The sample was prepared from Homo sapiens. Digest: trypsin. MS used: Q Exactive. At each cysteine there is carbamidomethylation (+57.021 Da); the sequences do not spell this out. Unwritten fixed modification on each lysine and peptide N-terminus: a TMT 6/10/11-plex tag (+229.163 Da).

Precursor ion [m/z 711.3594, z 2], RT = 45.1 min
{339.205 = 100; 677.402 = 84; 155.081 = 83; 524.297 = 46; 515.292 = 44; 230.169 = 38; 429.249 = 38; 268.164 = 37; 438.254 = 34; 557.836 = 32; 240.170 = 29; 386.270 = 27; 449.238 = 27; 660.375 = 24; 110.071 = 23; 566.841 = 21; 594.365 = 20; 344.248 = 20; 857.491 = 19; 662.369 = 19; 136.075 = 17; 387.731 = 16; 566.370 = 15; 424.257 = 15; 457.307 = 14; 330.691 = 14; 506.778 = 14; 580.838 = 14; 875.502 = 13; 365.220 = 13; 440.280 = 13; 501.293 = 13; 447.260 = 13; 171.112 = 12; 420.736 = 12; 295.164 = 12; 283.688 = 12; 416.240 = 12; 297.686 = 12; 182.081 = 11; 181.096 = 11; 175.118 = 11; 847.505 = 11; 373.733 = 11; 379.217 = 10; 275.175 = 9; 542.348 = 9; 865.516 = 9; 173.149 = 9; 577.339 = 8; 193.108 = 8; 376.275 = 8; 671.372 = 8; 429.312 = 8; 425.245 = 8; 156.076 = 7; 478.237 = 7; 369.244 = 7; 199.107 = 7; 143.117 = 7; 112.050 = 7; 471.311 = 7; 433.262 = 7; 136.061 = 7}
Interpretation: RAHT[+79.9663]PTPGIY 99%
Modifications: phosphorylation on T4; Cleavages seen: 6 of 9; Protein's organism: Homo sapiens; Measured neutral mass: 1420.704 Da; Specificity: one end was not made by the enzyme; Order not shown by the fragments: T4-T6, P7-G8
Labelled peaks:
{339.205 = 100 n/a; 677.402 = 84 b4-H3PO4; 155.081 = 83 n/a; 524.297 = 46 n/a; 515.292 = 44 b8-H3PO4++; 230.169 = 38 tag ion; 429.249 = 38 n/a; 268.164 = 37 int. PGI; 438.254 = 34 b6-H3PO4++; 557.836 = 32 n/a; 240.170 = 29 n/a; 386.270 = 27 b1; 449.238 = 27 y4; 660.375 = 24 n/a; 110.071 = 23 imm. H; 566.841 = 21 n/a; 594.365 = 20 b3; 344.248 = 20 n/a; 857.491 = 19 n/a; 662.369 = 19 prec-H3PO4++; 136.075 = 17 imm. Y; 387.731 = 16 b5-H3PO4++; 566.370 = 15 a3; 424.257 = 15 n/a; 457.307 = 14 b2; 330.691 = 14 n/a; 506.778 = 14 n/a; 580.838 = 14 n/a; 875.502 = 13 b6-H3PO4; 365.220 = 13 n/a; 440.280 = 13 b2-NH3; 501.293 = 13 n/a; 447.260 = 13 n/a; 171.112 = 12 n/a; 420.736 = 12 n/a; 295.164 = 12 y2; 283.688 = 12 n/a; 416.240 = 12 n/a; 297.686 = 12 n/a; 182.081 = 11 y1; 181.096 = 11 n/a; 175.118 = 11 n/a; 847.505 = 11 n/a; 373.733 = 11 n/a; 379.217 = 10 n/a; 275.175 = 9 n/a; 542.348 = 9 n/a; 865.516 = 9 n/a; 173.149 = 9 n/a; 577.339 = 8 b3-NH3; 193.108 = 8 n/a; 376.275 = 8 n/a; 671.372 = 8 n/a; 429.312 = 8 a2; 425.245 = 8 n/a; 156.076 = 7 n/a; 478.237 = 7 b6-H2O++; 369.244 = 7 n/a; 199.107 = 7 n/a; 143.117 = 7 n/a; 112.050 = 7 n/a; 471.311 = 7 n/a; 433.262 = 7 n/a; 136.061 = 7 n/a}